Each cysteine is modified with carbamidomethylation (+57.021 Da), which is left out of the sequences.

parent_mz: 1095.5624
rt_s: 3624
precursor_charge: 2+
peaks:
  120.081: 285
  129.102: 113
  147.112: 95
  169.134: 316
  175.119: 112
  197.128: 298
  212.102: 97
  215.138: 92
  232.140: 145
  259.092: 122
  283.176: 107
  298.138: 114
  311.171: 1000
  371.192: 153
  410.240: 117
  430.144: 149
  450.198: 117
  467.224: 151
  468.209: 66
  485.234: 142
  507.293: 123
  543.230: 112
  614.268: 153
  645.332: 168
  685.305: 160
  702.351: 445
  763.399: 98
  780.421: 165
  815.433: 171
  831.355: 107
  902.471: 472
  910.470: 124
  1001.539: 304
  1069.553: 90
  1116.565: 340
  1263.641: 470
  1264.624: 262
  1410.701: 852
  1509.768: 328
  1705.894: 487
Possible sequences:
- SSPVNPVVFFDVSIGGQEVGR (prob. 0.99)
Modified residues: none | Chemical formula: C98H152N26O31 | Intensity explained: 81% | Source protein: Peptidyl-prolyl cis-trans isomerase H (PPIH, O43447) | Organism: Homo sapiens | Neutral mass: 2189.110 Da | Stretches of unproven order: S1-V4, P6-V7, G16-V19
Ions assigned:
imm F 120.081
int. PV-CO 169.134
y1+ 175.119
int. PV 197.128
int. NP 212.102
y2+ 232.140
int. PVN 311.171
b4+ 371.192
int. VNPV 410.240
b5-H2O+ 467.224
b5-NH3+ 468.209
b5+ 485.234
int. PVNPV 507.293
y6+ 645.332
y7+ 702.351
b8-NH3+ 763.399
b8+ 780.421
y8+ 815.433
y9+ 902.471
y17++ 910.470
y10+ 1001.539
y11+ 1116.565
y12+ 1263.641
y13+ 1410.701
y14+ 1509.768
y16+ 1705.894

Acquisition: The sample comes from Homo sapiens. The method of fragmentation was HCD.